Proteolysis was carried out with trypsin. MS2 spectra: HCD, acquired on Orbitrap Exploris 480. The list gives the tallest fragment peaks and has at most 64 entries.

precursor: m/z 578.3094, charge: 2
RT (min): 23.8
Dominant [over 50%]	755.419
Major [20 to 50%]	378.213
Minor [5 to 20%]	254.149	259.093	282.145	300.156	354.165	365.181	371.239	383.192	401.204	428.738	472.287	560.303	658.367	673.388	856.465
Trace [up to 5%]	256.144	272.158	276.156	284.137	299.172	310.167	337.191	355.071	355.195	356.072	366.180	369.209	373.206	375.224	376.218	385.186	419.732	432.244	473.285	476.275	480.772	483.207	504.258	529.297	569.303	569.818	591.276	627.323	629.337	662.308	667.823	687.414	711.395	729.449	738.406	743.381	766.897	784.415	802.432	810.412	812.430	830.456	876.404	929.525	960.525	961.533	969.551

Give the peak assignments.
y3+ +PVR (371.24); y4+ +T (472.29); y5+ +W (658.37); y6+ +P (755.42); y6++ (378.21); y7+ +T (856.47); y7++ (428.74); y8+ +L (969.55); b3+ +EGL (300.16); b4+ +T (401.20); y6-H2O++ (369.21); y7-H2O++ (419.73); y8-H2O++ (476.28); b3-H2O+ (282.15); b4-H2O+ (383.19); a3+ (272.16); a4+ (373.21); p-H2O++ (569.30); PW-CO internal (256.14); PW internal (284.14); TPW internal (385.19)

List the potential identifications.
EGLTPWTPVR
Match confidence: 0.99

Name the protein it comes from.
M20/M25/M40 family metallo-hydrolase (HNV28_32625, A0A7Y4MVT2), residues 115 to 124; the same sequence is also encoded elsewhere (other genes: 1).